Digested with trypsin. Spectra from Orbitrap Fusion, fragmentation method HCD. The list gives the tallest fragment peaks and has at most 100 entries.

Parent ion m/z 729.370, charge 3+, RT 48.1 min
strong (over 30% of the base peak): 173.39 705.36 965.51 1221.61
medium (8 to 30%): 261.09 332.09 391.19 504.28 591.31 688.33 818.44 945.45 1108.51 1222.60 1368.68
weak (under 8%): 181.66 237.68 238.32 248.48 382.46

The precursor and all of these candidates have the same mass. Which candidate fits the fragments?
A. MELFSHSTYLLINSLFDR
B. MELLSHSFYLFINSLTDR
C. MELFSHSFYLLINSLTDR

Candidate B: MELLSHSFYLFINSLTDR. For the b and y ions, the match counts are 1 for A, 11 for B and 7 for C.

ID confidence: very strong, 99%
Fragment annotation: 261.09 b2 | 391.19 y3 | 504.28 y4 | 591.31 y5 | 688.33 y6-NH3 | 705.36 y6 | 818.44 y7 | 945.45 b8 | 965.51 y8 | 1108.51 b9 | 1221.61 b10 | 1368.68 b11